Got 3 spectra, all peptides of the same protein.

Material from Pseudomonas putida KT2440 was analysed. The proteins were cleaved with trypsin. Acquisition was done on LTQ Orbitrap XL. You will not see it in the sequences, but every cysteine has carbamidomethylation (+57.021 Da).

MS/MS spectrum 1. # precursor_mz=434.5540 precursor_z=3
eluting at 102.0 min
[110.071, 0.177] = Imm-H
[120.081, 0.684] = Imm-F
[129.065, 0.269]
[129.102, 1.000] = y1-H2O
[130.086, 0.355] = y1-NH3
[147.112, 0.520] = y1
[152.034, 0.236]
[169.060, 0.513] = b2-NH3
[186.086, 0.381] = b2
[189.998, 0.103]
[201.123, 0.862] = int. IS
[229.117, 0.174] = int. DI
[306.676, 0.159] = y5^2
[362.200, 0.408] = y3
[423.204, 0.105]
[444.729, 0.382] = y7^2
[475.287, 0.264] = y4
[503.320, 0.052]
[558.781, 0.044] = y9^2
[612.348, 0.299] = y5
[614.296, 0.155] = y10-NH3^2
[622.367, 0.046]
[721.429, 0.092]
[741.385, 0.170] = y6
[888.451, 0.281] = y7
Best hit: GQDIFEHISQK
Posterior probability: 99%

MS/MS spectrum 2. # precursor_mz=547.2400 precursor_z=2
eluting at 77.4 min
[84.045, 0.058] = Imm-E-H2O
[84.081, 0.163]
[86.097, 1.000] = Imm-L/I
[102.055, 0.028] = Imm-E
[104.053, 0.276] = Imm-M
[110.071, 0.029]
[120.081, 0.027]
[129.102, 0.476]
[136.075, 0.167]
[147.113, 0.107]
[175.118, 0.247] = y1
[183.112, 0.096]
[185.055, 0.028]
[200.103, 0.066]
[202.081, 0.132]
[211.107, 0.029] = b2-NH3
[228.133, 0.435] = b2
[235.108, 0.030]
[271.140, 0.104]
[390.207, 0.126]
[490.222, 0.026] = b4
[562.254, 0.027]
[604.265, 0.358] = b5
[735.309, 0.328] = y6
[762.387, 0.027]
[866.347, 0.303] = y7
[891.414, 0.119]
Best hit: LNMMNAEDR
Posterior probability: 99%

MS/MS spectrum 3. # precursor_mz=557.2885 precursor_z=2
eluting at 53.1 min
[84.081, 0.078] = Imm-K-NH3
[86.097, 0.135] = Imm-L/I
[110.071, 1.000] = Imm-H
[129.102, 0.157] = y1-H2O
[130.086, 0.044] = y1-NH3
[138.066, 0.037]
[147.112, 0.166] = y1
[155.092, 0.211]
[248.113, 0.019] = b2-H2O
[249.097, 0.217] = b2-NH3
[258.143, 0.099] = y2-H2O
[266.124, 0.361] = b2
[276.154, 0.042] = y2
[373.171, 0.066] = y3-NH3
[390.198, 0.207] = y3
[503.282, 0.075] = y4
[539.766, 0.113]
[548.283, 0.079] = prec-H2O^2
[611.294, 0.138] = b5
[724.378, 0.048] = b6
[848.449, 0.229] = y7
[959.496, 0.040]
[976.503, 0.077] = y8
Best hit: HQTMLINEK
Posterior probability: 99%

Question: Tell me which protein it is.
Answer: Probable Fe(2+)-trafficking protein (PP_0285, Q88R49).

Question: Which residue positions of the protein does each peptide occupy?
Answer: GQDIFEHISQK (27-37), HQTMLINEK (45-53), LNMMNAEDR (55-63).

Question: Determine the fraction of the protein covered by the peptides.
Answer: Covered: 29 of 90 residues = 32%.